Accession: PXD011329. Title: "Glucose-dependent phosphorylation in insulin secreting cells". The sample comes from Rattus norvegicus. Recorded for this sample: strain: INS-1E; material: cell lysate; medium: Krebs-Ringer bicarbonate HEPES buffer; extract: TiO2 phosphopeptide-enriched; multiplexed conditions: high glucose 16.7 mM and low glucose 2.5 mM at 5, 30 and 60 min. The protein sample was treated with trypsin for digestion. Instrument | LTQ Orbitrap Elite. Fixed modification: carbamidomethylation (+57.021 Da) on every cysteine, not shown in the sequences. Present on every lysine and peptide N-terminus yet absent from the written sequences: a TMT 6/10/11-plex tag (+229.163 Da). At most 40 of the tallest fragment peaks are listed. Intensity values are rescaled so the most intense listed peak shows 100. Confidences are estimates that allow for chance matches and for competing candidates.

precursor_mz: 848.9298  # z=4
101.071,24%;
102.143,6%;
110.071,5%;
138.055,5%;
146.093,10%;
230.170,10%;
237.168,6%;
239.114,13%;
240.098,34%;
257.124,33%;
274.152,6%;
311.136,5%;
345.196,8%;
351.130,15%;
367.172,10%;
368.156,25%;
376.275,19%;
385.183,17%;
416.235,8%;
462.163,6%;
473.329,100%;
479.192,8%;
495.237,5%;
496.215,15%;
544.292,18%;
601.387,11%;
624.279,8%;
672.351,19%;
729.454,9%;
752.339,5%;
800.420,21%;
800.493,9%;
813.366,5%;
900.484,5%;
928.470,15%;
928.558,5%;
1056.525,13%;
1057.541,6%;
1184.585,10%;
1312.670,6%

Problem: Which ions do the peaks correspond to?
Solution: 101.071: imm(Q) | 230.170: whole tag | 237.168: y2(2+) | 257.124: int. QQ | 345.196: b1 | 376.275: y1 | 385.183: int. QQQ | 416.235: b2 | 473.329: y2 | 544.292: b3 | 601.387: y3 | 672.351: b4 | 729.454: y4 | 800.420: b5 | 800.493: y5 | 928.470: b6 | 1056.525: b7 | 1184.585: b8

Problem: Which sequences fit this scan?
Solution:
- DAQQQQQQQQQQQQQQQQQAQQPK | firm, 99%

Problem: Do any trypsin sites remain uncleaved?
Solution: None present.

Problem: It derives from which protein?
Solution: Cyclin-K (Ccnk, A1L1L5), residues 306 to 329; it is shared, with other genes numbering 1.